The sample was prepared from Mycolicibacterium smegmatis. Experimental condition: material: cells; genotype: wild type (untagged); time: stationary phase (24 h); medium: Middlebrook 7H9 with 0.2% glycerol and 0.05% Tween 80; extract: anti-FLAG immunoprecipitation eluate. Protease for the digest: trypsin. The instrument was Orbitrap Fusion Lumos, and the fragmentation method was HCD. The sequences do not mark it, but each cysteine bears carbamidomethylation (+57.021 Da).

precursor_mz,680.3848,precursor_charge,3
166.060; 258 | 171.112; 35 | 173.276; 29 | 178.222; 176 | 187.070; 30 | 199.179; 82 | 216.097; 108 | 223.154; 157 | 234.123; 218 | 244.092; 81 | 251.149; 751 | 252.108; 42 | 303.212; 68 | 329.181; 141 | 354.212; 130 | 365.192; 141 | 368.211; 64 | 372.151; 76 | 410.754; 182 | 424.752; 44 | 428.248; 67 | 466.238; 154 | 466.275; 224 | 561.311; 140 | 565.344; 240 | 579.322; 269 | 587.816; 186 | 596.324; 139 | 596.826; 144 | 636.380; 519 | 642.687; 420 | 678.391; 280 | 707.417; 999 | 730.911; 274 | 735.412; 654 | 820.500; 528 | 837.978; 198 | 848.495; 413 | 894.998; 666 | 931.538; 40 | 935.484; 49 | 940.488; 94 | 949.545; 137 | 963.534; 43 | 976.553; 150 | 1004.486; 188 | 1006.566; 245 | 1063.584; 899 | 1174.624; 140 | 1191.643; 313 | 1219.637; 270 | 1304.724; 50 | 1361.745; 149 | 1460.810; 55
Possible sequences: {"IHNTLVGIQGGEIAAVYRK": "99%"}
PTMs: none | Elemental formula: C91H151N27O26 | Share of listed intensity explained: 91% | Taxon: Mycolicibacterium smegmatis | Observed mass: 2038.133 Da | Residues whose order the peaks leave open: R18-K19
Annotation:
y_6: 707.417
y_10: 1063.584
b_2: 251.149
y_17²⁺: 894.998
b_7: 735.412
y_7: 820.500
y_5: 636.380
y_18³⁺: 642.687
b_8: 848.495
y_11: 1191.643
b_6: 678.391
y_14²⁺: 730.911
b_12: 1219.637
b_5: 579.322
y_9: 1006.566
y_4: 565.344
y_3: 466.275
y_16²⁺: 837.978
y_11-NH3²⁺: 587.816
y_7²⁺: 410.754
a_2: 223.154
b_4: 466.238
b_9: 976.553
y_13: 1361.745
y_11²⁺ 13C: 596.826
internal NTL: 329.181
b_3: 365.192
b_5-H2O: 561.311
y_11-NH3: 1174.624
y_11²⁺: 596.324
y_8: 949.545
y_6²⁺: 354.212
internal NT: 216.097
internal GGE: 244.092
internal QGGE: 372.151
y_2: 303.212
internal NTLV: 428.248
b_7²⁺: 368.211
y_14: 1460.810
y_12: 1304.724
b_8²⁺: 424.752
y_18²⁺: 963.534
internal HN: 252.108
y_8-H2O: 931.538
internal GI: 171.112
internal GE: 187.070